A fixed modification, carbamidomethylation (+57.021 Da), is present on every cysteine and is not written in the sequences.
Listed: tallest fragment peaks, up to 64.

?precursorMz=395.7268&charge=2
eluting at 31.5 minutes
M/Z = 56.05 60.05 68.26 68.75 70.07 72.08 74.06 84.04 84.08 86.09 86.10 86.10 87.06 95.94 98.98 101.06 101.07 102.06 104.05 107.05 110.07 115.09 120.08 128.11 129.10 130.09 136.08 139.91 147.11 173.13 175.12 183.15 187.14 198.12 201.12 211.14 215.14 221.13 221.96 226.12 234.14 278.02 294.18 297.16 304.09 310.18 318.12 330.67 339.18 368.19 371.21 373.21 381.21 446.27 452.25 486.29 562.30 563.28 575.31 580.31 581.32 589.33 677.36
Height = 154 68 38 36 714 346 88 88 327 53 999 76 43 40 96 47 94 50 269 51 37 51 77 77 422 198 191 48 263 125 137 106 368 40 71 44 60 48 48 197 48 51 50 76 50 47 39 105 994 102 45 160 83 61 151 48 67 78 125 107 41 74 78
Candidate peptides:
1. LPQAAYK	0.99
PTMs: none; Share of listed intensity explained: 61%; Protein match: Pyrimidine-nucleoside phosphorylase (BATR1942_17740, A0ABM5M2R0); Protein's organism: Bacillus atrophaeus; Residues whose order the peaks leave open: none
Labelled peaks:
| m/z | ion |
|---|---|
| 70.07 | imm(P) |
| 84.04 | imm(Q-NH3) |
| 84.08 | imm(K-NH3) |
| 86.10 | imm(L/I) |
| 101.07 | imm(Q) |
| 129.10 | y1-H2O+ |
| 130.09 | y1-NH3+ |
| 136.08 | imm(Y) |
| 147.11 | y1+ |
| 183.15 | a2+ |
| 198.12 | int. PQ-CO |
| 211.14 | b2+ |
| 226.12 | int. PQ |
| 297.16 | int. PQA |
| 310.18 | y2+ |
| 330.67 | y6-NH3++ |
| 339.18 | y6++ |
| 368.19 | int. PQAA |
| 381.21 | y3+ |
| 452.25 | y4+ |
| 563.28 | y5-NH3+ |
| 580.31 | y5+ |
| 677.36 | y6+ |

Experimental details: Source organism: Bacillus atrophaeus ATCC 9372. Sample conditions: strain: ATCC 9372; material: spores; extract: SDS-PAGE single band, trypsin digest. enzyme=trypsin. Data were collected on Q Exactive HF.